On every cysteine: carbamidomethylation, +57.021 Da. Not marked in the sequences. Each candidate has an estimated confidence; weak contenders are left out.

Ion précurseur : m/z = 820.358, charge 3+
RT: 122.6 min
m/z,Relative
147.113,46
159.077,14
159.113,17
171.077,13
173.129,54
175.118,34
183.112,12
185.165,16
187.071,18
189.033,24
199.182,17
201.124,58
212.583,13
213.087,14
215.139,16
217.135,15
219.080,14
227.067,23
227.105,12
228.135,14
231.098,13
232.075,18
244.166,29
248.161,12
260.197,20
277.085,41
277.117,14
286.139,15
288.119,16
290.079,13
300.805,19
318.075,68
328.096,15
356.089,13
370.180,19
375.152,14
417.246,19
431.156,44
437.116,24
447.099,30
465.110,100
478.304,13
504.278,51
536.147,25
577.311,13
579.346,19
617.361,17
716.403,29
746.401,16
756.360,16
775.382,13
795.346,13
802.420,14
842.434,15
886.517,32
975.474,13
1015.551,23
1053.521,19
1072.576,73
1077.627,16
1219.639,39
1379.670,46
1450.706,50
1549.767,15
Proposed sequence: [+27.9949]-CEM[+15.9949]ASTGEVACFGEGIHTAFLK (0.90)
Theoretical neutral mass: 2458.0603 Da
Matched intensity: 54%
Stretches of unproven order: S5-E8, G15-I16, A19-F20
Marked peaks: 147.113 y1; 159.077 AS internal; 187.071 GE internal; 189.033 b1; 219.080 M[+15.9949]A internal; 232.075 AC internal; 260.197 y2; 277.085 EM[+15.9949] internal; 286.139 GEV internal; 288.119 TGE internal; 290.079 a2; 318.075 b2; 375.152 STGE internal; 437.116 a3; 447.099 b3-H2O; 465.110 b3; 478.304 y4; 536.147 b4; 579.346 y5; 716.403 y6; 775.382 y14^2+; 886.517 y8; 1015.551 y9; 1072.576 y10; 1219.639 y11; 1379.670 y12; 1450.706 y13; 1549.767 y14

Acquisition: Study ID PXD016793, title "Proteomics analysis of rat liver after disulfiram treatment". The analysed material came from Rattus norvegicus. Sample details: strain: Sprague-Dawley; material: liver; treatment: none (standard diet alone); dose: 0 mg/kg body weight; medium: standard diet; time: 12 weeks. For digestion, trypsin was used. Setup: Q Exactive, HCD.